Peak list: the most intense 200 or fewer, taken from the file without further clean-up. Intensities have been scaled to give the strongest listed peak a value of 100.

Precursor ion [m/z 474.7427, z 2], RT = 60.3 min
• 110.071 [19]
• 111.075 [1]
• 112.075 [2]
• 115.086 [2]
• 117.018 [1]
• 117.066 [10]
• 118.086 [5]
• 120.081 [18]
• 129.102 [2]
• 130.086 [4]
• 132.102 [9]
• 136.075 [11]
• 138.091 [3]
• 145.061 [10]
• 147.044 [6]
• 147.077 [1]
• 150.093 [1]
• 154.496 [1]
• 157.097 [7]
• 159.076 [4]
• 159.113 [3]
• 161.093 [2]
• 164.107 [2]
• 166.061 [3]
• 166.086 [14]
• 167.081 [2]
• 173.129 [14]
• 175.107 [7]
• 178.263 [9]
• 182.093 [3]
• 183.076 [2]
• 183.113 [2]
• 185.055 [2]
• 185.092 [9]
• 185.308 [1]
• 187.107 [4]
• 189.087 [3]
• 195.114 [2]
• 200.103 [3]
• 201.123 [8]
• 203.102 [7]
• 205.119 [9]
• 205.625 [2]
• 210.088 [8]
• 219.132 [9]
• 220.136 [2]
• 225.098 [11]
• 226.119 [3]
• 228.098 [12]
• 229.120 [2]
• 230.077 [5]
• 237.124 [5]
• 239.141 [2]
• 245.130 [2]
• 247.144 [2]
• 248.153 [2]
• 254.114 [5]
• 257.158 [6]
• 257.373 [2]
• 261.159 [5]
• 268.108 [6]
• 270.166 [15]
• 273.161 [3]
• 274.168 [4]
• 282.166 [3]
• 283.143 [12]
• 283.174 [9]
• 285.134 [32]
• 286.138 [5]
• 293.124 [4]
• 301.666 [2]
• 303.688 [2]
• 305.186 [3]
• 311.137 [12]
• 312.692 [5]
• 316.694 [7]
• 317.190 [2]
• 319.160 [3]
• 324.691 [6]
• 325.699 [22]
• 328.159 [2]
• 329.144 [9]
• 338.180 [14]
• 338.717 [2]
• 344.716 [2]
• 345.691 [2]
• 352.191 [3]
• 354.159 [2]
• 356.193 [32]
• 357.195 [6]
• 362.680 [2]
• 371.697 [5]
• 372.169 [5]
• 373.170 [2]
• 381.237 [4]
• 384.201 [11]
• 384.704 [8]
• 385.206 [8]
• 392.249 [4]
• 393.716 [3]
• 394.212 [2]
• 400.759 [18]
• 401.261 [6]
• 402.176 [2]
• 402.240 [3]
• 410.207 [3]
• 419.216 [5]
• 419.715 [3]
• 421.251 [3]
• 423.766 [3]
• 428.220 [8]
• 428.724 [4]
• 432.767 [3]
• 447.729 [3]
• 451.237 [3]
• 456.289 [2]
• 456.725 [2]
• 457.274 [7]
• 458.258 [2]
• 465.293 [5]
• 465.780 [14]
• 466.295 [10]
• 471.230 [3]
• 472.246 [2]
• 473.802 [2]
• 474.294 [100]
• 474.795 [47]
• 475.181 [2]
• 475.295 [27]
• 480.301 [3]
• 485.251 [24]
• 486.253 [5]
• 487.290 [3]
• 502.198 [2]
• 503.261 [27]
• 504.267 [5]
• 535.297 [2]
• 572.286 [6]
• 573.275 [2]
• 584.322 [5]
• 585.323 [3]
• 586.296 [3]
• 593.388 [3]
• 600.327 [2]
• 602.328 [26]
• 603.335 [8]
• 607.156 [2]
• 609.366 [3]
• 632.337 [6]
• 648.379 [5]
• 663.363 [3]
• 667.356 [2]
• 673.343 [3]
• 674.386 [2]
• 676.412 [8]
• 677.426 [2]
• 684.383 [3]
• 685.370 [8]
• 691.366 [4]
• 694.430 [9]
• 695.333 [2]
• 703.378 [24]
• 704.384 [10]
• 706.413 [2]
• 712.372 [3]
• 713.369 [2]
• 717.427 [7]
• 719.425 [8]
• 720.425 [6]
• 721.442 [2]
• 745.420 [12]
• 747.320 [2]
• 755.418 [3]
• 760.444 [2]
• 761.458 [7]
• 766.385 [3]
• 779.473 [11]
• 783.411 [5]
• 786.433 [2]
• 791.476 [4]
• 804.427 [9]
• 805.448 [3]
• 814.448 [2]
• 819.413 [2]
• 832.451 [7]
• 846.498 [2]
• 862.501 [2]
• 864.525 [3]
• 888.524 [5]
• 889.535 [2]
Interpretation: GSTTVFHSL
Probability correct: 0.99
Mods: none; Theoretical neutral mass: 947.4712 Da; Precursor error: -0.4 ppm; Share of listed intensity explained: 28%; Bond coverage: 7 of 8; From protein: Fatty acid synthase (FASN, P49327); Taxon: Homo sapiens; Observed mass: 947.471 Da; Residues the ladder does not order: G1-S2
Peak identities:
m/z 110.071: imm(H)
m/z 111.075: imm(H) isotope
m/z 117.066: a2
m/z 120.081: imm(F)
m/z 132.102: y1
m/z 145.061: b2
m/z 201.123: y2-H2O
m/z 219.132: y2
m/z 220.136: y2 isotope
m/z 228.098: b3-H2O
m/z 301.666: y5^2+
m/z 329.144: b4-H2O
m/z 338.180: y3-H2O
m/z 352.191: y6^2+
m/z 356.193: y3
m/z 357.195: y3 isotope
m/z 372.169: internal FHS
m/z 373.170: internal FHS isotope
m/z 384.201: internal VFH
m/z 393.716: y7-H2O^2+
m/z 428.220: b5-H2O
m/z 485.251: y4-H2O
m/z 486.253: y4-H2O isotope
m/z 503.261: y4
m/z 504.267: y4 isotope
m/z 584.322: y5-H2O
m/z 585.323: y5-H2O isotope
m/z 602.328: y5
m/z 603.335: y5 isotope
m/z 685.370: y6-H2O
m/z 703.378: y6
m/z 704.384: y6 isotope
m/z 804.427: y7

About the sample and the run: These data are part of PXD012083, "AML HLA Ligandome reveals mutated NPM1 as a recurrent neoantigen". Source species: Homo sapiens. Cell lysis, HLA class I capture with W6/32 or HLA-DR capture with L243 on Protein A Sepharose, acetic acid elution, MWCO filtration, C18 StageTip desalting; nanoLC-MS/MS on in-house C18 columns, Orbitrap Elite (patients) or Fusion Lumos (cell lines). Sample conditions: clinical group: acute myeloid leukemia; extract: HLA-bound peptides (immunoprecipitation). The spectra come from peptides that were not subjected to protease digestion. Peptide fragmentation: HCD.